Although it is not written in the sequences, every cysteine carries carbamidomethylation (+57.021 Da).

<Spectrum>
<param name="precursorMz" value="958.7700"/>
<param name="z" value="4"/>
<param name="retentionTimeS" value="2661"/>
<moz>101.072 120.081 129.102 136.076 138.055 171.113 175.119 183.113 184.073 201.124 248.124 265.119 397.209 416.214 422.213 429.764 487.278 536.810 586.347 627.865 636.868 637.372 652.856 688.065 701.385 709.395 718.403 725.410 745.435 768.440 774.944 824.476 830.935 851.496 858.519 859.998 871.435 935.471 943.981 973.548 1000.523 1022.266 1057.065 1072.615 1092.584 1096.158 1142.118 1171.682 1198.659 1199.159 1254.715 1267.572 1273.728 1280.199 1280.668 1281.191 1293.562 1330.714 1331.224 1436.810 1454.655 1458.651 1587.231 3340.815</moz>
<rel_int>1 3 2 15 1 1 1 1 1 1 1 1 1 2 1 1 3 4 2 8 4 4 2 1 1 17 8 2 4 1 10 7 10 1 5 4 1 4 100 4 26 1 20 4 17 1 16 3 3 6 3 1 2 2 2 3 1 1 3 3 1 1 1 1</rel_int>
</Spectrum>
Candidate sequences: {"VHANPLLIDVVTYLVALIPEPSAQQLREIFNMAR with an M+1 precursor": "90%"}
Calculated monoisotopic mass: 3830.0917 Da
Protein: Apolipoprotein B-100 (APOB, P04114)
Protein positions: 401-434
Protein's organism: Homo sapiens
Residues the ladder does not order: V1-N4, P5-L7, P19-E20, P21-A33
Interpreted peaks: 175.119 = y1, 830.935 = y14(2+), 943.981 = y16(2+), 1000.523 = y17(2+), 1057.065 = y18(2+), 1092.584 = y19(2+), 1142.118 = y20(2+), 1198.659 = y21(2+), 1280.199 = y22(2+), 1330.714 = y23(2+), 422.213 = b4, 745.435 = b7, 858.519 = b8, 429.764 = b8(2+), 973.548 = b9, 487.278 = b9(2+), 1072.615 = b10, 536.810 = b10(2+), 1171.682 = b11, 586.347 = b11(2+), 636.868 = b12(2+), 718.403 = b13(2+), 774.944 = b14(2+), 824.476 = b15(2+), 859.998 = b16(2+), 935.471 = y16-17(2+), 1254.715 = b12-18, 627.865 = b12-18(2+), 709.395 = b13-18(2+), 171.113 = int. VA, 183.113 = int. VT-18, 201.124 = int. VT, 265.119 = int. TY, 101.072 = immonium Q, 120.081 = immonium F, 136.076 = immonium Y, 637.372 = b12(2+)+i, 1199.159 = y21(2+)+i, 1331.224 = y23(2+)+i

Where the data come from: The sample comes from Homo sapiens. Sample details: material: blood plasma; clinical group: obesity; extract: undepleted plasma digest. Digestion protease: trypsin. Peptide fragmentation: HCD.